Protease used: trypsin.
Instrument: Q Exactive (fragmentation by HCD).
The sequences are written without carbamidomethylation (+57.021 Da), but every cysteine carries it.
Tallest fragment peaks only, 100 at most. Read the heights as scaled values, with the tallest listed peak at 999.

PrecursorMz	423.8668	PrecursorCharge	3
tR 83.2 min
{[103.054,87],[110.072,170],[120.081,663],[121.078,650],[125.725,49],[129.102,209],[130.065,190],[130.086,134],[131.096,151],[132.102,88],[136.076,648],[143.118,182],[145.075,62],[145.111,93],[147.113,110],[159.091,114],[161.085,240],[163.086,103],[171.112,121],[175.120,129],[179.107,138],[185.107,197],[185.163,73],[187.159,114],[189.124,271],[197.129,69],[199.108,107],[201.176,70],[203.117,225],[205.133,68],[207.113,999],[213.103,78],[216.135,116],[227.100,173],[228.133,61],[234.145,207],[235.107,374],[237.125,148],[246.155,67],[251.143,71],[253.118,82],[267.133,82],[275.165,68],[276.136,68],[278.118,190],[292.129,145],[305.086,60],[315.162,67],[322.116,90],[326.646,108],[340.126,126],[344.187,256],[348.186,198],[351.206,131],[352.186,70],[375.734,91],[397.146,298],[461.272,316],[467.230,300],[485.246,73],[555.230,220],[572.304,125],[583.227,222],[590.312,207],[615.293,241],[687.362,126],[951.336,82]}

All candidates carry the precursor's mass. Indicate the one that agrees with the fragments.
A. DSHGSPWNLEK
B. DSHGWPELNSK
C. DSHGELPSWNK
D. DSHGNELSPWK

B, DSHGWPELNSK.

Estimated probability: 0.99
Explained peaks:
461.27: y(4)
397.15: b(4)
344.19: y(6)++
583.23: b(5)
555.23: a(5)
129.10: y(1)-H2O
234.15: y(2)
590.31: y(5)
348.19: y(3)
110.07: immonium H
130.09: y(1)-NH3
340.13: b(3)
687.36: y(6)
572.30: y(5)-H2O
216.14: y(2)-H2O
159.09: immonium W
147.11: y(1)
322.12: b(3)-H2O